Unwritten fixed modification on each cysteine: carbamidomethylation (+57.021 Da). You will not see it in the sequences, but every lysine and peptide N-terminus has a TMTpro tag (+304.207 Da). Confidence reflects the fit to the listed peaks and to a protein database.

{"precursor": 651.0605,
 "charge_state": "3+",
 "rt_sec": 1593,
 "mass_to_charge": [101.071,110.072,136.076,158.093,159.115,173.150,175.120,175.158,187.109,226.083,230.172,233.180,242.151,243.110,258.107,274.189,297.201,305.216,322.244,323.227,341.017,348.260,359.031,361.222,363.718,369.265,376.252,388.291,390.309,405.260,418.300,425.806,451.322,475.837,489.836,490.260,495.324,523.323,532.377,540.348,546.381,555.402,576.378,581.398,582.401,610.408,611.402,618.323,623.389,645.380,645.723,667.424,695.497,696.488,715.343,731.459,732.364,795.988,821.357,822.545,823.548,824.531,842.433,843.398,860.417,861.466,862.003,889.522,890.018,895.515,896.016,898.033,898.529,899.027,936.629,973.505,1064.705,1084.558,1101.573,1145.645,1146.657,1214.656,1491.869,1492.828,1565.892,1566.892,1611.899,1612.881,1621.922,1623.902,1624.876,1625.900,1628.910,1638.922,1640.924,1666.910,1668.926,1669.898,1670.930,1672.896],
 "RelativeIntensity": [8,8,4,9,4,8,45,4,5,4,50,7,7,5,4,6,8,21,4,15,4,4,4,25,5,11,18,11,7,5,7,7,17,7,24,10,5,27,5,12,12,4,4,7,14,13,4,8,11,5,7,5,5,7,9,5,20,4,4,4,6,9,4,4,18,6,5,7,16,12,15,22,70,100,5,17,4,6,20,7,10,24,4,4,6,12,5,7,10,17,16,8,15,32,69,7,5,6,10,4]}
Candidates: {"KLQLQNQESVR": 0.99}
Molecular formula: C72[13C]14H149N21[15N]4O25; Monoisotopic mass: 1950.1508 Da; Error: +4.6 ppm; Share of listed intensity explained: 28%; Bond coverage: 10 of 10; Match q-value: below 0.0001; Source protein: SRC kinase signaling inhibitor 1 (Srcin1, A0A571BG39); Neutral mass: 1950.160 Da; Stretches of unproven order: none
Ion assignments: y1 (175.120), y3 (361.222), y10 (1214.656), b3 2+ (489.836), tag ion (305.216), y9 (1101.573), y6 (732.364), y7 (860.417), y8 (973.505), b5 2+ (610.408), b4 2+ (546.381), b1 2+ (369.265), y4 (490.260), y6-NH3 (715.343), y1-NH3 (158.093), imm Q (101.071), y5 (618.323), b2 2+ (425.806), y9-NH3 (1084.558), y2 (274.189), prec-NH3 3+ (645.380), b7 2+ (731.459), b6 2+ (667.424), b8 2+ (795.988), y7-NH3 (843.398)

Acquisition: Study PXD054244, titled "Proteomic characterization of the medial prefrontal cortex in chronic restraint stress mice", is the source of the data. Taxon: Mus musculus. Experimental condition: material: medial prefrontal cortex. Digestion enzyme: trypsin. What were the spectra measured on? Orbitrap Fusion Lumos.